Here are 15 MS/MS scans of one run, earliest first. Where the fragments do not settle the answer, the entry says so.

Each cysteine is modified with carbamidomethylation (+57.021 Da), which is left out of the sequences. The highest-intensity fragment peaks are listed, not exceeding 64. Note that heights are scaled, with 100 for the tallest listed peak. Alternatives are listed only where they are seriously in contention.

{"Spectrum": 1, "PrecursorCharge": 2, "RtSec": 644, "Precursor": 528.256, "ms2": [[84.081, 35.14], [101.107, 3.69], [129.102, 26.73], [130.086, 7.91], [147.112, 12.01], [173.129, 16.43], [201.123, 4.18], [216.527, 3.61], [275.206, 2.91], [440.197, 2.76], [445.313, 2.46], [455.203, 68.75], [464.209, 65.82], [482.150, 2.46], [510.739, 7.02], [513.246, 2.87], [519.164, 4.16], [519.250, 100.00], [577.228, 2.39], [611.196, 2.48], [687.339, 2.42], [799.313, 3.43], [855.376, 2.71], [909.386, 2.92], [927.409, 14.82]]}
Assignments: 147.112: y1 +K; 275.206: y2 +K; 445.313: y4 +AV; 855.376: y7 +NE(+37.95)E; 201.123: b2 +SL; 482.150: b4 +NE(+37.95); 611.196: b5 +E; 909.386: b8 +AVK; 455.203: b8²⁺; 129.102: y1-H2O; 130.086: y1-NH3; 173.129: a2; 519.250: prec-H2O²⁺; 84.081: immonium K-NH3; 101.107: immonium K
Match: SLNEEAVKK and a calcium ion in place of two protons (+37.947 Da), position not fixed by the fragments
Confidence in the match: strong, 90%

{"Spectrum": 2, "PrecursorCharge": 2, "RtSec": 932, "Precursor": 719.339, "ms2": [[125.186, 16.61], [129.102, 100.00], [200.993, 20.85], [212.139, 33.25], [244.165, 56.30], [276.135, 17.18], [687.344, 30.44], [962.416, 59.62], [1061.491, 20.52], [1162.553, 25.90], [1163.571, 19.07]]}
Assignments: 244.165: y2 +PK; 962.416: y8; 1061.491: y9 +V; 1162.553: y10 +T; 276.135: b2 +KM(+15.99); 129.102: y1-H2O; 212.139: b2-CH4SO; 687.344: prec-CH4SO²⁺
Match: KM(+15.99)TVTDQ(+0.98)VNCPK
Confidence in the match: moderate, 65%
Runners-up: KM(+15.99)TVTDQVN(+0.98)CPK - very weak, 20%
Positional isomers that this scan does not fully resolve.

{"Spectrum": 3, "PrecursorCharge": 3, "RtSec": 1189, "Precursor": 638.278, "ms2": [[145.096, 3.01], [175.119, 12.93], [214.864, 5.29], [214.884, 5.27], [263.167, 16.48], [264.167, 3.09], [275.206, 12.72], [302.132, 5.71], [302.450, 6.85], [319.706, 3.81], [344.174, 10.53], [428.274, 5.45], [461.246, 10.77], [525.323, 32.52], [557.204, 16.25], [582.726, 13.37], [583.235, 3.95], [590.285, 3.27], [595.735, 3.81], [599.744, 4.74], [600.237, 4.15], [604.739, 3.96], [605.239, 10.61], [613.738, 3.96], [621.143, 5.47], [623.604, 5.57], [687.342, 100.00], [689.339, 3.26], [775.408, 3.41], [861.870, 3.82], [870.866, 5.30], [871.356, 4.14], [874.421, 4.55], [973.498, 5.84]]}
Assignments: 175.119: y1 +R; 461.246: y4 +ATN; 590.285: y5 +E; 687.342: y6 +P; 344.174: y6²⁺; 870.866: y15²⁺; 302.132: b3 +ATE; 557.204: b10²⁺; 613.738: b11²⁺ +I; 861.870: y15-H2O²⁺; 604.739: b11-H2O²⁺; 605.239: b11-NH3²⁺; 145.096: a2
Match: ATEDEGSEQKIPEATNR with a calcium ion in place of two protons (+37.947 Da) (unlocalised)
Confidence in the match: weak, 40%

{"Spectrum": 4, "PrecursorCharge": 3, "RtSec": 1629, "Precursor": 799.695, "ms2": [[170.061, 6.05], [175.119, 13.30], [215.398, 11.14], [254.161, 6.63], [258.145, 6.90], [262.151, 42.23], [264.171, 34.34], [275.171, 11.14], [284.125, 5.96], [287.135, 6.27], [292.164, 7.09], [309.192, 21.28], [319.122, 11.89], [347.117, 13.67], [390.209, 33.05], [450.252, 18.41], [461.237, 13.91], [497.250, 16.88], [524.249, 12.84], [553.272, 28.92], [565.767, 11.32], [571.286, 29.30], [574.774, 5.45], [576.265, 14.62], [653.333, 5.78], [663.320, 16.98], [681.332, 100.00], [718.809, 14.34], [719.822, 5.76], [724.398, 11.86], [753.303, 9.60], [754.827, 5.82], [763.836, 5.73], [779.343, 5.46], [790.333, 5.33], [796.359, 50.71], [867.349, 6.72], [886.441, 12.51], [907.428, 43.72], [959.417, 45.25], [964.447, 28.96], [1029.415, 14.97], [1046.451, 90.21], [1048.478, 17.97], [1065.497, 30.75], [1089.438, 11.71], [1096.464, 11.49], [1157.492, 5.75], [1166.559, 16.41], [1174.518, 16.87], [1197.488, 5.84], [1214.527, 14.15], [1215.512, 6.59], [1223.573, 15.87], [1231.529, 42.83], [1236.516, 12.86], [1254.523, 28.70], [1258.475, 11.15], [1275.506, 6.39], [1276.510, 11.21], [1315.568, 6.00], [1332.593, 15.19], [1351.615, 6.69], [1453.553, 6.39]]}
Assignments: 175.119: y1 +R; 390.209: y3 +SQ; 553.272: y4 +Y; 796.359: y6 +NQ(+0.98); 959.417: y7 +Y; 1046.451: y8 +S; 1174.518: y9 +Q; 1231.529: y10 +G; 1332.593: y11 +T; 254.161: b2 +RP; 497.250: b5 +GGE; 681.332: b7 +PS; 907.428: b9 +PE; 964.447: b10 +G; 1065.497: b11 +T; 1166.559: b12 +T; 1223.573: b13 +G; 1351.615: b14 +Q; 719.822: b15²⁺ +S; 779.343: y6-NH3; 1029.415: y8-NH3; 1157.492: y9-NH3; 1214.527: y10-NH3; 1315.568: y11-NH3; 663.320: b7-H2O; 1048.478: b11-NH3; 524.249: b11-H2O²⁺; 574.774: b12-H2O²⁺; 653.333: a7; 284.125: internal-GEP; 287.135: internal-TGQ
Match: RPGGEPSPEGTTGQSYNQ(+0.98)YSQR
Confidence in the match: strong, 95%
PTMs: deamidation on Q18
Chemical formula: C99H149N31O39

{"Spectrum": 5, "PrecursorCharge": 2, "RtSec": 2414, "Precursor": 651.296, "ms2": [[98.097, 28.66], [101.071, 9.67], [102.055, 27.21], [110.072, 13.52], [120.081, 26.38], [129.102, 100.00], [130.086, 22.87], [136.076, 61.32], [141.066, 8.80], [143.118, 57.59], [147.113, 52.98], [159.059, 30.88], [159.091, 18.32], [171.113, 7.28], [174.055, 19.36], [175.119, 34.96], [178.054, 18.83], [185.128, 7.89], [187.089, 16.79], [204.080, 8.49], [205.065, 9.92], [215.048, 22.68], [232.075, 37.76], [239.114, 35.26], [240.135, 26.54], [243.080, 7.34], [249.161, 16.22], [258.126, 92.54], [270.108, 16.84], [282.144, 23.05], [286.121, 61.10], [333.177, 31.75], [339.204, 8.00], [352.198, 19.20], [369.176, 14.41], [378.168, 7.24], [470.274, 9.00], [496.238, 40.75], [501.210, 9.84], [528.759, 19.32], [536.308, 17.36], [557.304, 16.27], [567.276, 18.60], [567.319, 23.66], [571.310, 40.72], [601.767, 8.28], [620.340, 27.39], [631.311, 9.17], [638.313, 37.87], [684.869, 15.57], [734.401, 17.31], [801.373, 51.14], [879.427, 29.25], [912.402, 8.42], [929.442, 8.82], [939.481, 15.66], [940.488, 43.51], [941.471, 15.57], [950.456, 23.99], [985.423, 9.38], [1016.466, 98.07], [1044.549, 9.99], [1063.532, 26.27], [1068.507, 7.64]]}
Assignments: 147.113: y1 +K; 333.177: y3 +GE; 496.238: y4 +Y; 567.276: y5 +A; 638.313: y6 +A; 801.373: y7 +Y; 929.442: y8 +Q; 1016.466: y9 +S; 286.121: b2 +(+26.02)-VC; 501.210: b4 +SQ; 129.102: y1-H2O; 130.086: y1-NH3; 912.402: y8-NH3; 98.097: a1; 258.126: a2; 101.071: immonium Q; 102.055: immonium E; 136.076: immonium Y
Match: (+26.02)-VCSQYAAYGEK
Confidence in the match: strong, 90%
PTMs: an acetaldehyde adduct on the N-terminus
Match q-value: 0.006

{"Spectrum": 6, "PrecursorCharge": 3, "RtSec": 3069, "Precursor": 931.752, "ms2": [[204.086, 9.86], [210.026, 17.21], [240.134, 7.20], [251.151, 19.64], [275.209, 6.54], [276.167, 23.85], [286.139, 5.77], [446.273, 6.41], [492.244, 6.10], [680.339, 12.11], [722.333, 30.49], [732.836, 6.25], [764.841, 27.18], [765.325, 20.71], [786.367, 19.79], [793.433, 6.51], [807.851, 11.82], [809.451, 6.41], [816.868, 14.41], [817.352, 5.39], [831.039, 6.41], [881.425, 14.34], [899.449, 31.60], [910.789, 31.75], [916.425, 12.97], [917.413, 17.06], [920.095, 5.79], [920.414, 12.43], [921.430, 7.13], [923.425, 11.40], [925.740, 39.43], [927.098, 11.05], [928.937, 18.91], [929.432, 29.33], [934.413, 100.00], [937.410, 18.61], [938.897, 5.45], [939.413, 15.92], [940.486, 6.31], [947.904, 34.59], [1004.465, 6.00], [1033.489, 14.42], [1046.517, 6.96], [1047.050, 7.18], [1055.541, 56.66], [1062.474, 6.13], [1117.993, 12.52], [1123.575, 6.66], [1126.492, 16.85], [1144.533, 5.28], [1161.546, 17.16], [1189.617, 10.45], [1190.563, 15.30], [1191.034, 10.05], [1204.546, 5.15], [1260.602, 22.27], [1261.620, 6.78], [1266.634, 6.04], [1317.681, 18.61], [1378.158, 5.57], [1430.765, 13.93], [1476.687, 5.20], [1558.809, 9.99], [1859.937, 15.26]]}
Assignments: 276.167: y2 +TR; 492.244: y4 +SE; 722.333: y6 +TE; 934.413: y8 +PD; 1033.489: y9 +V; 1161.546: y10 +Q; 1476.687: y13 +LSD; 947.904: y17²⁺; 1004.465: y18²⁺ +I; 1126.492: y20²⁺ +ED; 286.139: b3 +EGV; 786.367: b7; 899.449: b8 +I; 816.868: b15²⁺; 1144.533: y10-NH3; 938.897: y17-H2O²⁺; 1117.993: y20-NH3²⁺; 881.425: b8-H2O; 807.851: b15-H2O²⁺; 921.430: b17-H2O²⁺; 925.740: prec-H2O³⁺
Match: EGVQKEDIPPADLSDQVPDTESETR and a potassium ion in place of a proton (+37.956 Da), position not fixed by the fragments
Confidence in the match: weak, 40%

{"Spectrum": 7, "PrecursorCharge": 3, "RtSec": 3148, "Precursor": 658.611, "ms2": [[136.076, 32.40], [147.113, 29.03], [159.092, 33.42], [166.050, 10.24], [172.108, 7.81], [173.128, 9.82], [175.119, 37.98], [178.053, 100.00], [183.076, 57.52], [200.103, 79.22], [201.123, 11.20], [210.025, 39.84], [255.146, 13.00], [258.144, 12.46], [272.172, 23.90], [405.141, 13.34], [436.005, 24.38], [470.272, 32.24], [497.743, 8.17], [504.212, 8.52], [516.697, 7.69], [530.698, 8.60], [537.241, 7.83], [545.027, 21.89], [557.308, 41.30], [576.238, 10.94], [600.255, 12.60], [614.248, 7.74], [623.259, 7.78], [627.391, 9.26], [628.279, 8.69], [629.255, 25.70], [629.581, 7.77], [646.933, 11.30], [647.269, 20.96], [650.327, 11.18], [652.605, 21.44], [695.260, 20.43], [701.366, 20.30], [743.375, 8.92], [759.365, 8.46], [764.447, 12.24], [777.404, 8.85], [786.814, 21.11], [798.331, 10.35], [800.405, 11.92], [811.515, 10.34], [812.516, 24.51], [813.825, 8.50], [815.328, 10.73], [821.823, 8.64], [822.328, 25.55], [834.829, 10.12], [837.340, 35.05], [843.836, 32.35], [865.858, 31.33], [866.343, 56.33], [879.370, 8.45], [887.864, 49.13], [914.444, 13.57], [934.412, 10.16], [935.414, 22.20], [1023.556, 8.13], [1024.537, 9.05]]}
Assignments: 175.119: y1 +R; 272.172: y2 +P; 470.272: y4 +PT; 557.308: y5 +S; 800.405: y7 +GW; 914.444: y8 +N; 786.814: y13²⁺; 837.340: y14²⁺ +T; 887.864: y15²⁺ +T; 200.103: b2 +AQ; 255.146: y2-NH3; 183.076: b2-NH3; 172.108: a2; 652.605: prec-H2O³⁺; 159.092: immonium W
Match: AQTTVTCMENGWSPTPR with a calcium ion in place of two protons (+37.947 Da) (unlocalised)
Confidence in the match: strong, 90%

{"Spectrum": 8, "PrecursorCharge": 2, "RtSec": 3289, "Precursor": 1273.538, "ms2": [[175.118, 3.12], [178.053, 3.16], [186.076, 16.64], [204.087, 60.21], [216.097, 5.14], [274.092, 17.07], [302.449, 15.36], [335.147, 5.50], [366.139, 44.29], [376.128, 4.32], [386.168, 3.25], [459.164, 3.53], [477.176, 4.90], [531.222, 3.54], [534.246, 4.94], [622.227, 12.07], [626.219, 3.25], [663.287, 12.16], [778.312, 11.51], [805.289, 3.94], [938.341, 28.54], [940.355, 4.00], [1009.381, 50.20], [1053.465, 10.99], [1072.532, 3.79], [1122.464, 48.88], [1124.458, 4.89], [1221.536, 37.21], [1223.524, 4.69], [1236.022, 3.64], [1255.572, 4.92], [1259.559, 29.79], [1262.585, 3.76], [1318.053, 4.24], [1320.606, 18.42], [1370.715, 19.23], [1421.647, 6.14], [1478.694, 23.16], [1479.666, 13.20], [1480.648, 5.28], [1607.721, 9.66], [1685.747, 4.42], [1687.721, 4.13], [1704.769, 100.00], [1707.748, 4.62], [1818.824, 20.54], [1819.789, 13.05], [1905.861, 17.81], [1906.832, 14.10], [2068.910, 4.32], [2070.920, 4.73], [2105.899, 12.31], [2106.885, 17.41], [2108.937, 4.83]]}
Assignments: 175.118: y1 +R; 335.147: y2 +C; 534.246: y4 +AQ; 663.287: y5 +Q(+0.98); 778.312: y6 +D; 938.341: y7 +C; 1009.381: y8 +A; 1122.464: y9 +L; 1221.536: y10 +V; 1320.606: y11 +V; 1421.647: y12 +T; 1478.694: y13 +G; 1704.769: y15 +PE; 1818.824: y16 +N; 1905.861: y17 +S; 2068.910: y18 +Y; 216.097: b2 +SQ; 376.128: b3 +C; 477.176: b4 +T; 1607.721: b15; 1687.721: y15-NH3; 459.164: b4-H2O; 622.227: b5-H2O
Match: SQCTYSNPEGTVVLACDQ(+0.98)AQCR with an M+1 precursor
Confidence in the match: moderate, 70%
Runners-up: SQCTYSN(+0.98)PEGTVVLACDQ(+0.98)AQCR - very weak, 20%
Either deamidation, or the instrument picked a heavier isotope.

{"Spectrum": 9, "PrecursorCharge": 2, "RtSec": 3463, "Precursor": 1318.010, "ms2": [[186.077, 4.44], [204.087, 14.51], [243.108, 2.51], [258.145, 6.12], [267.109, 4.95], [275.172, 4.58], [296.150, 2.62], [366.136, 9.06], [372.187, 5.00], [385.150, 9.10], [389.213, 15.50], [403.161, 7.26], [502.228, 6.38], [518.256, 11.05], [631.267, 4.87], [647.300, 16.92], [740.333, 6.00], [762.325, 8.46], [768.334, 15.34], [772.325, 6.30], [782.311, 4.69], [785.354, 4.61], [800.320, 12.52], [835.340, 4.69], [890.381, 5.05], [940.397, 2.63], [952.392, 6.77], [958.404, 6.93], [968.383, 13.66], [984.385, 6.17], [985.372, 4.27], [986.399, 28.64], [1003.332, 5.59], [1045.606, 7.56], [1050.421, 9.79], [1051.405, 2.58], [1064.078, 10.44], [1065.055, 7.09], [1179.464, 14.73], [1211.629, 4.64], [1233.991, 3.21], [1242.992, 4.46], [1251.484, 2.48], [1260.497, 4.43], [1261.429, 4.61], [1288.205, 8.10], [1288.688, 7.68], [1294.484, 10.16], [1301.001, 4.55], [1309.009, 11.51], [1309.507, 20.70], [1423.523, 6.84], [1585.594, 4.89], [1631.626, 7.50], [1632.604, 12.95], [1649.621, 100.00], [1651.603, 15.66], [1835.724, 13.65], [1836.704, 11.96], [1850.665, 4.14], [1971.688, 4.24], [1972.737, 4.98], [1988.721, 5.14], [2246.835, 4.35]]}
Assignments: nothing assigned
Match: unidentified

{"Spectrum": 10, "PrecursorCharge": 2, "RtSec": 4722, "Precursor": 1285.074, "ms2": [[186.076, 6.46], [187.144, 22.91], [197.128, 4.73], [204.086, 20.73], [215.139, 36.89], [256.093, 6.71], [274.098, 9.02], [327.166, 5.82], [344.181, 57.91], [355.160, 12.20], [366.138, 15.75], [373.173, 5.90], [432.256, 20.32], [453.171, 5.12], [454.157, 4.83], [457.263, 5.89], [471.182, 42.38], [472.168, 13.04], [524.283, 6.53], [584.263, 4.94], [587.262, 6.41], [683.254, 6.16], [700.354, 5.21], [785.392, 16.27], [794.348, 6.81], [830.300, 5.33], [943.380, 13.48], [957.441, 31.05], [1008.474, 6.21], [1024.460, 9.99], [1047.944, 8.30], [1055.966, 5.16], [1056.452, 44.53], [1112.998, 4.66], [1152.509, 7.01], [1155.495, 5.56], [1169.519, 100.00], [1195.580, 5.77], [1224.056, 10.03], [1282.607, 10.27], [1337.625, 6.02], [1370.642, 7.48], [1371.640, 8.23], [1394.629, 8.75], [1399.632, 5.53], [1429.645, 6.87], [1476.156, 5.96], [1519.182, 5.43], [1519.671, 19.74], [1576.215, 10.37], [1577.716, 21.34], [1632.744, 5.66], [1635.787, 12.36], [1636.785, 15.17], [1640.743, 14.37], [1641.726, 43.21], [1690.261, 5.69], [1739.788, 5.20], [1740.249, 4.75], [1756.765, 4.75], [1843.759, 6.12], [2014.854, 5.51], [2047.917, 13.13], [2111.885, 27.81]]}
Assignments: 524.283: y4; 785.392: y6 +FN; 957.441: y8 +GD; 1169.519: y10 +PD; 1282.607: y11 +I; 1429.645: y12 +M(+15.99); 1641.726: y14 +PN(+0.98); 1756.765: y15 +D; 1843.759: y16 +S; 2014.854: y18 +GN; 2111.885: y19 +P; 1056.452: y19²⁺; 1112.998: y20²⁺ +I; 215.139: b2 +TL; 344.181: b3 +E; 457.263: b4 +I; 1399.632: b13; 1152.509: y10-NH3; 1577.716: y14-CH4SO; 1047.944: y19-NH3²⁺; 197.128: b2-H2O; 187.144: a2; 1371.640: a13; 471.182: internal-PGNSD
Match: TLEIPGNSDPN(+0.98)M(+15.99)IPDGDFNSYVR with an M+1 precursor
Confidence in the match: strong, 90%
PTMs: deamidation on N11 and oxidation on M12
Chemical formula: C110H166N28O41S

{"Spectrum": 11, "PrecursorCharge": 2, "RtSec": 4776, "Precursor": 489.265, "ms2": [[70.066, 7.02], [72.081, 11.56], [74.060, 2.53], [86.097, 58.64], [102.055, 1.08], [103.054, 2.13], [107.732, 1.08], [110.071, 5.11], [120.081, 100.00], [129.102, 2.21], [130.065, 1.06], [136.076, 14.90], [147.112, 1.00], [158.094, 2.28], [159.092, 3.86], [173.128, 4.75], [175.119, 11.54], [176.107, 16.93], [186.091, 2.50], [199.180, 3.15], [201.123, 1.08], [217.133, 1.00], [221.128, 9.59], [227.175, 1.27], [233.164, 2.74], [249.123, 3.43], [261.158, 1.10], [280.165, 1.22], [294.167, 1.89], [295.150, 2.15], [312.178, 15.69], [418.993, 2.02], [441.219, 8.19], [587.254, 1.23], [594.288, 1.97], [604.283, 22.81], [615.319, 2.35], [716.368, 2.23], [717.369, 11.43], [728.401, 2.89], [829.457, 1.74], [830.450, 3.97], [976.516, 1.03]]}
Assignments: 175.119: y1 +R; 312.178: y2 +H; 441.219: y3 +E; 604.283: y4 +Y; 717.369: y5 +I; 830.450: y6 +L; 261.158: b2 +FL; 158.094: y1-NH3; 294.167: y2-H2O; 295.150: y2-NH3; 587.254: y4-NH3; 233.164: a2; 199.180: internal-LI-CO; 227.175: internal-LI; 86.097: immonium L/I; 102.055: immonium E; 110.071: immonium H; 120.081: immonium F; 136.076: immonium Y
Match: FLIYEHR
Confidence in the match: very strong, 99%
PTMs: none
Chemical formula: C47H68N12O11
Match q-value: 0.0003
Termini: one end was not made by the enzyme

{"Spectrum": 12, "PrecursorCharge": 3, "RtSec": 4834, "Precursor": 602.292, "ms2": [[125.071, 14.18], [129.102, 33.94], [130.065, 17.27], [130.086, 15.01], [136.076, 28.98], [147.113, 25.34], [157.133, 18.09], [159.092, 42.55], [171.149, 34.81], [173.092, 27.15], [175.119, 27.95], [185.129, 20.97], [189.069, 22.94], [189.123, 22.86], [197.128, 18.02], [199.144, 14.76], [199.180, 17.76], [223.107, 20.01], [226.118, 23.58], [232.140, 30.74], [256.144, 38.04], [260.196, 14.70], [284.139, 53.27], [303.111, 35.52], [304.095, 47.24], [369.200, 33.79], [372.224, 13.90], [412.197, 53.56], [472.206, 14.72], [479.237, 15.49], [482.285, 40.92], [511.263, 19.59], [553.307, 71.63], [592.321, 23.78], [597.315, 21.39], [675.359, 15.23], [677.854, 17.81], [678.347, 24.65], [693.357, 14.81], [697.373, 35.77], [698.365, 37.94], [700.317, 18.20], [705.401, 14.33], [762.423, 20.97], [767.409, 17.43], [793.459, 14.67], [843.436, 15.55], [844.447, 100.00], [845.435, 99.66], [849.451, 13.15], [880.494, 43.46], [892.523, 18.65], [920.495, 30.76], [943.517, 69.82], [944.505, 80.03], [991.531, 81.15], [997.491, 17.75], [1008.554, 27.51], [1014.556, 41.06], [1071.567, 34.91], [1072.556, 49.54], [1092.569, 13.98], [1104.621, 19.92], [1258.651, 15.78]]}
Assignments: 175.119: y1 +R; 232.140: y2 +G; 369.200: y3 +H; 482.285: y4 +I; 597.315: y5 +N(+0.98); 698.365: y6 +T; 845.435: y7 +F; 944.505: y8 +V; 1072.556: y9 +Q; 1258.651: y10 +W; 678.347: y11²⁺ +P; 189.069: b2 +MG; 303.111: b3 +N; 412.197: internal-PWQ; 159.092: immonium W
Match: MGNFPWQVFTN(+0.98)IHGR
Confidence in the match: moderate, 75%
Runners-up: MGNFPWQ(+0.98)VFTNIHGR - very weak, 20%
Positional isomers that this scan does not fully resolve.

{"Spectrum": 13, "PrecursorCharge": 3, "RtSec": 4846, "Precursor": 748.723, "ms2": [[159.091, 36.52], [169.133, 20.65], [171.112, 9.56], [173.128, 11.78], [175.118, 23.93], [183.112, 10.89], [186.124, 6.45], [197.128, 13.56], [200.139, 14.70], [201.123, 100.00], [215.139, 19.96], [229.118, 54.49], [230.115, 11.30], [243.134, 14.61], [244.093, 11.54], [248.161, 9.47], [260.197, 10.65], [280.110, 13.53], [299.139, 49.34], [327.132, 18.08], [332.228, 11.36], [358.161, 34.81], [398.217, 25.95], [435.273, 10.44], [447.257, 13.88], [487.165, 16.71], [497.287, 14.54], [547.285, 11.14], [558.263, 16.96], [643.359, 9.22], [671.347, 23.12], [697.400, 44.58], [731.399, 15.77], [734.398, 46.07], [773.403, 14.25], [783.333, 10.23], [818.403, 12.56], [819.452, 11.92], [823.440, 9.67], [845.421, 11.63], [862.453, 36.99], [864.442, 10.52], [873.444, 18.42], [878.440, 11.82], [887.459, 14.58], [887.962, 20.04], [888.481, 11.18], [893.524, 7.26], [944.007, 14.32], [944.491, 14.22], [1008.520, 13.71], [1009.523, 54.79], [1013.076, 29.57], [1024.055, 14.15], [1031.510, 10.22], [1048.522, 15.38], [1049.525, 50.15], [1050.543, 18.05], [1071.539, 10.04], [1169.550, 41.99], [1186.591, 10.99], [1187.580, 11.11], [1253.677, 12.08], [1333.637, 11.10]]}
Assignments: 332.228: y3 +GKK; 447.257: y4 +N(+0.98); 1049.525: y9; 1186.591: y10 +H; 1333.637: y11 +F; 773.403: y13²⁺ +VL; 887.459: y15²⁺ +EV; 944.007: y16²⁺ +I; 1008.520: y17²⁺ +E; 229.118: b2 +DL; 358.161: b3 +E; 1169.550: y10-NH3; 878.440: y15-H2O²⁺; 201.123: a2; 398.217: internal-LFH; 497.287: internal-VLFH; 887.962: y15²⁺ 13C
Match: DLEIEVVLFHPN(+0.98)YNIN(+0.98)GKK
Confidence in the match: weak, 55%
Runners-up: DLEIEVVLFHPNYN(+0.98)IN(+0.98)GKK - weak, 40%
Positional isomers that this scan does not fully resolve.

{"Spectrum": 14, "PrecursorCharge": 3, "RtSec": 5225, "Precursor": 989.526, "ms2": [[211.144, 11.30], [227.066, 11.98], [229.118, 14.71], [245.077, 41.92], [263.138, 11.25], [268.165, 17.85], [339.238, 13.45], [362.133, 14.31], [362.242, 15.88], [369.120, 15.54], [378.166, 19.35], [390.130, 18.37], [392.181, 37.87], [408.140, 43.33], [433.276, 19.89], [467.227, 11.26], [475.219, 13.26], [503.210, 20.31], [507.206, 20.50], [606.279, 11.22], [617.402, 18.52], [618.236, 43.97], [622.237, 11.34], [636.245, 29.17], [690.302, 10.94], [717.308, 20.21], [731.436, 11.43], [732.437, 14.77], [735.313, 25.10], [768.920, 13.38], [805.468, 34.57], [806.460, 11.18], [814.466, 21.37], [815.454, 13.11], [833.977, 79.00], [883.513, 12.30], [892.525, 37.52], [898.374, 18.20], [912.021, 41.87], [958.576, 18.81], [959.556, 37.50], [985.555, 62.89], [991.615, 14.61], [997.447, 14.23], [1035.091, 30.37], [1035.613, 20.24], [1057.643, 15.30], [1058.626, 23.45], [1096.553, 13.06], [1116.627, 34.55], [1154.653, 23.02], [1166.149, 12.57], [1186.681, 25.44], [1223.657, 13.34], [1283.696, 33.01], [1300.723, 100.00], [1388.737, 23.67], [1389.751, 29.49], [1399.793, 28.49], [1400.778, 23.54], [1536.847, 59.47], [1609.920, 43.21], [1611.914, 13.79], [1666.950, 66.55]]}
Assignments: 362.242: y3 +SKK; 433.276: y4 +A; 617.402: y6 +AL; 731.436: y7 +N; 959.556: y9 +N(+0.98)I; 1058.626: y10 +V; 1186.681: y11 +Q; 1300.723: y12 +N; 1399.793: y13 +V; 1609.920: y15 +PL; 805.468: y15²⁺; 1666.950: y16 +G; 833.977: y16²⁺; 883.513: y17²⁺ +V; 912.021: y18²⁺ +G; 985.555: y19²⁺ +F; 1035.091: y20²⁺ +V; 1116.627: y21²⁺ +Y; 1166.149: y22²⁺ +V; 1223.657: y23²⁺ +D; 245.077: b2 +ED; 408.140: b3 +Y; 636.245: b5 +LD; 735.313: b6 +V; 898.374: b7 +Y; 997.447: b8 +V; 1283.696: y12-NH3; 227.066: b2-H2O; 390.130: b3-H2O; 503.210: b4-H2O; 618.236: b5-H2O; 717.308: b6-H2O; 211.144: internal-PL; 229.118: internal-LD; 263.138: internal-VY; 268.165: internal-GPL; 378.166: internal-DVY; 392.181: internal-DYL; 467.227: internal-YVFG; 507.206: internal-DYLD
Match: EDYLDVYVFGVGPLVNQVN(+0.98)INALASKK
Confidence in the match: weak, 50%
Runners-up: EDYLDVYVFGVGPLVNQVNIN(+0.98)ALASKK - very weak, 35%; EDYLDVYVFGVGPLVNQ(+0.98)VNINALASKK - very weak, 15%
Positional isomers that this scan does not fully resolve.

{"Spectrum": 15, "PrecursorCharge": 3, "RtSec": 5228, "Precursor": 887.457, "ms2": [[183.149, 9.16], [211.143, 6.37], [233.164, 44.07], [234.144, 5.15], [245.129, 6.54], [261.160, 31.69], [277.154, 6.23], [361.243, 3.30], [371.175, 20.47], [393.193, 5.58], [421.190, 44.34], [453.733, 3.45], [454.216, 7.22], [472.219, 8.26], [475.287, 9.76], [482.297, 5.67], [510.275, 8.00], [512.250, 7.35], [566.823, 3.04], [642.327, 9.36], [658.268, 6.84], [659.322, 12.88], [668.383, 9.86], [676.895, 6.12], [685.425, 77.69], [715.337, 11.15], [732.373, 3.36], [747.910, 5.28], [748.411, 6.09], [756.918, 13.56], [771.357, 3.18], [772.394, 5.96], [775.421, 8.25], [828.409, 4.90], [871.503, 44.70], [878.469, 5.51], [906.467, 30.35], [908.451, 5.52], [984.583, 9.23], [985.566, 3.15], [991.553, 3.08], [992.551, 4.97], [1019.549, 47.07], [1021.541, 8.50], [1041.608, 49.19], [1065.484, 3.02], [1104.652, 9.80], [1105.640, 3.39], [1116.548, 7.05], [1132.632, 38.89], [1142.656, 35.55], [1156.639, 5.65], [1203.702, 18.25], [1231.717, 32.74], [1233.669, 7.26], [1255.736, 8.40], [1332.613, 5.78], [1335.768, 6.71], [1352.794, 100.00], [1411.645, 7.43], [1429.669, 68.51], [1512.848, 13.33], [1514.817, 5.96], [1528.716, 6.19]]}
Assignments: 234.144: y2 +SK; 512.250: y4 +FM; 659.322: y5 +F; 772.394: y6 +I; 1116.548: y9 +TQ(+0.98)N; 1332.613: y11 +TD; 1429.669: y12 +P; 715.337: y12²⁺; 1528.716: y13 +V; 775.421: b6; 906.467: b7 +M; 453.733: b7²⁺; 1019.549: b8 +I; 510.275: b8²⁺; 1132.632: b9 +I; 566.823: b9²⁺; 1231.717: b10 +V; 1411.645: y12-H2O; 878.469: a7; 991.553: a8; 1203.702: a10; 658.268: internal-PTDTQ(+0.98)N
Match: FNRPFLMIIVPTDTQ(+0.98)NIFFMSK
Confidence in the match: weak, 55%
Runners-up: FNRPFLMIIVPTDTQN(+0.98)IFFMSK - weak, 40%
Positional isomers that this scan does not fully resolve.

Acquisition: The sample material stems from Homo sapiens. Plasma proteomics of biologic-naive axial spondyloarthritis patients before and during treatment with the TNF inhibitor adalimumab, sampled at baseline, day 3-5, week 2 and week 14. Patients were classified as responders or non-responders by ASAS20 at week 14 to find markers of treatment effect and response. Recorded for this sample: material: depleted plasma; treatment: adalimumab; clinical group: axial spondyloarthritis, non-responder. Protease used: trypsin. Measured on Q Exactive HF.